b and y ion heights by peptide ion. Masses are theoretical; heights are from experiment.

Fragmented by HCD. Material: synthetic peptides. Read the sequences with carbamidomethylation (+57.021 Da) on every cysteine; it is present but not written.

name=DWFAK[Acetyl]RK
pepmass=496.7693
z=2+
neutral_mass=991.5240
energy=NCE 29
(147.113,5) y1
(302.114,45) b2
(303.214,4) y2
(346.216,40) y5^2
(439.256,59) y6^2
(449.182,4) b3
(473.319,13) y3
(544.357,50) y4
(691.425,100) y5
(846.426,4) b6

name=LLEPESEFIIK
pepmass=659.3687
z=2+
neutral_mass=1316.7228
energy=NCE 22
(147.113,6) y1
(227.175,62) b2
(260.197,5) y2
(356.218,47) b3
(373.281,2) y3
(433.237,1) y7^2
(481.763,35) y8^2
(520.349,5) y4
(546.285,20) y9^2
(602.827,3) y10^2
(649.392,2) y5
(736.424,5) y6
(865.467,3) y7
(962.519,100) y8
(1058.540,1) b9
(1091.562,31) y9
(1204.646,2) y10

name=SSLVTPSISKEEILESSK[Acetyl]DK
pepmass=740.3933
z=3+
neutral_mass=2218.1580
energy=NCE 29
(147.113,14) y1
(288.155,30) b3
(387.224,10) b4
(488.271,12) b5
(519.277,11) y4
(606.309,18) y5
(674.354,3) y11^2
(717.870,4) y12^2
(735.352,26) y6
(774.412,10) y13^2
(817.928,9) y14^2
(848.436,27) y7
(866.454,100) y15^2
(916.978,74) y16^2
(961.520,9) y8
(966.512,18) y17^2
(1023.054,10) y18^2
(1090.563,4) y9
(1219.605,12) y10
(1434.732,12) y12

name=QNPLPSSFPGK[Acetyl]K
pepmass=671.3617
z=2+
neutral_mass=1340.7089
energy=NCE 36
(147.113,3) y1
(243.109,25) b2
(317.218,9) y2
(340.162,17) b3
(374.240,7) y3
(445.243,13) y8^2
(471.293,100) y4
(618.361,10) y5
(705.393,9) y6
(792.425,12) y7
(889.478,88) y8
(1002.562,5) y9
(1099.615,18) y10

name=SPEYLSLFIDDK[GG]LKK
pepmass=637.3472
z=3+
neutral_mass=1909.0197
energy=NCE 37
(147.113,22) y1
(185.092,42) b2
(275.208,17) y2
(314.135,34) b3
(315.719,4) y4^2
(373.232,6) y5^2
(388.292,12) y3
(430.745,6) y6^2
(477.198,12) b4
(487.287,11) y7^2
(560.822,21) y8^2
(590.282,17) b5
(617.364,7) y9^2
(630.430,27) y4
(660.880,17) y10^2
(677.314,10) b6
(717.422,9) y11^2
(745.457,36) y5
(790.398,4) b7
(798.953,11) y12^2
(860.484,100) y6
(863.475,7) y13^2
(973.568,69) y7
(1120.636,62) y8
(1233.720,12) y9
(1320.752,26) y10
(1433.836,4) y11